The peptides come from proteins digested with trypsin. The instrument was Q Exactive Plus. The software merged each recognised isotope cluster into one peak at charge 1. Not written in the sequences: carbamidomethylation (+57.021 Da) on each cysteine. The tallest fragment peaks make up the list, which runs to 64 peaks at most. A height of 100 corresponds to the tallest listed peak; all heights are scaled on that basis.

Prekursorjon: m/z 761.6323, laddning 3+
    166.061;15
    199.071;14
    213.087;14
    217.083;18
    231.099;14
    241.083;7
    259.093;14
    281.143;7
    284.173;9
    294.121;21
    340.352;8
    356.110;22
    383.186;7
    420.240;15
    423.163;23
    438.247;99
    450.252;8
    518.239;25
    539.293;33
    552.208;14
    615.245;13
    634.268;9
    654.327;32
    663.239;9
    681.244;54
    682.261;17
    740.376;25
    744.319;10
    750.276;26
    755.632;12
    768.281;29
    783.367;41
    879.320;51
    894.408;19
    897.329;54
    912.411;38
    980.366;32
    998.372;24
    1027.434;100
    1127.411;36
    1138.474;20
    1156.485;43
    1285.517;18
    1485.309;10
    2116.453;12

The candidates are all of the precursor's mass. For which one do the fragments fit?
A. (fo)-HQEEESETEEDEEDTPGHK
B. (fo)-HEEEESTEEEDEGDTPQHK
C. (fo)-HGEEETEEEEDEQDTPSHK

Answer: A, (fo)-HQEEESETEEDEEDTPGHK. Looking at matched b and y ions, we get 18 for A, 2 for B and 3 for C.

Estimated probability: 0.90
Fragment assignments:
mz,ion
1027.434,y9
438.247,y4
681.244,b5
897.329,b7
879.320,b7-H2O
1156.485,y10
783.367,y7
912.411,y8
1127.411,b9
539.293,y5
654.327,y6
980.366,b8-H2O
768.281,b6
750.276,b6-H2O
998.372,b8
423.163,b3
294.121,b2
1138.474,y10-H2O
894.408,y8-H2O
1285.517,y11
217.083,int ES
166.061,b1
199.071,int ES-H2O
213.087,int ET-H2O
552.208,b4
259.093,int EE
231.099,int ET
755.632,precursor-H2O+++
634.268,y11-H2O++
284.173,y2
663.239,b5-H2O
383.186,y7-H2O++
241.083,int EE-H2O